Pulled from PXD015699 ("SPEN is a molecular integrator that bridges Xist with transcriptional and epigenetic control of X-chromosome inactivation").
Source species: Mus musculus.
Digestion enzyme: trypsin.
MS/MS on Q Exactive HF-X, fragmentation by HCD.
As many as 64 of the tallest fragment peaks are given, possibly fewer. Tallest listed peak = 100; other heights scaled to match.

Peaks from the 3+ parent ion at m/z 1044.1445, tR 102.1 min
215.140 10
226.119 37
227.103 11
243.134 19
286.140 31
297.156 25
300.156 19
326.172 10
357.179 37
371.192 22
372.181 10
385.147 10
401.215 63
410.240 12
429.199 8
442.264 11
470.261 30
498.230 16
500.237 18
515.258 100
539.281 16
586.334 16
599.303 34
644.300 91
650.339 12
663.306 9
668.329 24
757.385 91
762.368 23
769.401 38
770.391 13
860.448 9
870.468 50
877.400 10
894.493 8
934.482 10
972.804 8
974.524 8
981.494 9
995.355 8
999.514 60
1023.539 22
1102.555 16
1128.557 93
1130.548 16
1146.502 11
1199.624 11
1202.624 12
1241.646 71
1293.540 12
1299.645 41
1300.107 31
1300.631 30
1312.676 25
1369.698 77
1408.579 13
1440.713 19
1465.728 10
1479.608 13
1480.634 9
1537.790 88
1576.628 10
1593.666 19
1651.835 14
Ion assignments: 515.258 y4+ | 1128.557 y9+ | 644.300 y5+ | 757.385 y6+ | 1537.790 y14+ | 1369.698 y12+ | 1241.646 y10+ | 401.215 y3+ | 999.514 y8+ | 870.468 y7+ | 769.401 y14++ | 357.179 b4+ | 226.119 internal PAG | 599.303 b6+ | 286.140 b3+ | 470.261 b5+ | 1312.676 y11+ | 297.156 internal PAGA | 762.368 b7+ | 371.192 internal GALE | 300.156 internal DAL | 1593.666 b15+ | 243.134 internal LE | 539.281 internal PAGALE | 498.230 y4-NH3+ | 1651.835 y15+ | 1408.579 b13+ | 1479.608 b14+ | 1293.540 b12+ | 410.240 internal PAGAL | 442.264 a5+ | 1146.502 b11-H2O+ | 227.103 internal PE | 877.400 b8+ | 215.140 internal LE-CO | 1576.628 b15-NH3+ | 981.494 y8-H2O+ | 429.199 internal DALE
Candidate: AVDALEYDESAEDANPAGALEEILENPER
Confidence: very high, 99%
PTMs: none
Calculated mass: 3129.4262 Da
Intensity explained: 77%
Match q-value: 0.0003
Neutral mass: 3129.412 Da
Residues whose order the peaks leave open: A1-D3, E9-E12, P16-A17, P27-R29